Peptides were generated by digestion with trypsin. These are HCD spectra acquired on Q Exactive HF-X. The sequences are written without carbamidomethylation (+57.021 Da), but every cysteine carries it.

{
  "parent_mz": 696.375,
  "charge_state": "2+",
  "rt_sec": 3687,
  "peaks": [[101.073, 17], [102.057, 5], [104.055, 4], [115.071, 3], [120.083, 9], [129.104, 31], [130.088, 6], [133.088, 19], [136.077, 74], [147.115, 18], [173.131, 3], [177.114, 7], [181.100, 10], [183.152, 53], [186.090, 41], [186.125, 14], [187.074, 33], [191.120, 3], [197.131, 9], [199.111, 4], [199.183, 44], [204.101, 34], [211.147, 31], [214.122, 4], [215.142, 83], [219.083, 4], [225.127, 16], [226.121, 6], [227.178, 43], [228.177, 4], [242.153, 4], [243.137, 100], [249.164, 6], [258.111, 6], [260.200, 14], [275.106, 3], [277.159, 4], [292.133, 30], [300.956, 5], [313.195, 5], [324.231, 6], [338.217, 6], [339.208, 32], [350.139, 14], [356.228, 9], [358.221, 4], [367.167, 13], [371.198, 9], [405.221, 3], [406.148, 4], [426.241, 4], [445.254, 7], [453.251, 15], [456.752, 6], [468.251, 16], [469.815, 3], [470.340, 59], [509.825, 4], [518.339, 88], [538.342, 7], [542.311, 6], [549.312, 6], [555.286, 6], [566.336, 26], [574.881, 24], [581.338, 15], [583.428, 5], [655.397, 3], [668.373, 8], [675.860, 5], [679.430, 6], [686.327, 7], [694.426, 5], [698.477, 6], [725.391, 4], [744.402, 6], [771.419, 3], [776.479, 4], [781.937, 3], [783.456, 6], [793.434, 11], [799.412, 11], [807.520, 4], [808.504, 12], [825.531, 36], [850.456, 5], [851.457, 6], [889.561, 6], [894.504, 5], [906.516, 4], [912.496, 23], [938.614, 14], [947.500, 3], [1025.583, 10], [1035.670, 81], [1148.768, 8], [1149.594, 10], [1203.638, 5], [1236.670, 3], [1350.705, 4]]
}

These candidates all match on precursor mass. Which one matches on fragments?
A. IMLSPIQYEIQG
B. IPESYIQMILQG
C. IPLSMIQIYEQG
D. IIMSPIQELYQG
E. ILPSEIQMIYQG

D; IIMSPIQELYQG. Matched b and y ions by option: 7 for A, 2 for B, 6 for C, 11 for D and 6 for E.

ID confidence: 0.99
Identified fragments:
- 101.073: imm(Q)
- 102.057: imm(E)
- 104.055: imm(M)
- 136.077: imm(Y)
- 186.090: y2-H2O
- 187.074: y2-NH3
- 199.183: a2
- 204.101: y2
- 227.178: b2
- 339.208: internal-PIQ
- 350.139: y3-NH3
- 358.221: b3
- 367.167: y3
- 371.198: internal-IQE
- 405.221: internal-LYQ
- 426.241: internal-SPIQ
- 445.254: b4
- 468.251: internal-PIQE
- 542.311: b5
- 581.338: internal-PIQEL
- 655.397: b6
- 744.402: internal-PIQELY
- 783.456: b7
- 912.496: b8
- 947.500: y8
- 1025.583: b9
Apparently also in the isolation window: EILPIQNIPILK, charge 2, m/z 695.95; its peaks: y1 147.115, b2 243.137, y2 260.200, y4 470.340, y5 583.428, b6 694.426, y7 825.531, y8 938.614, y9 1035.670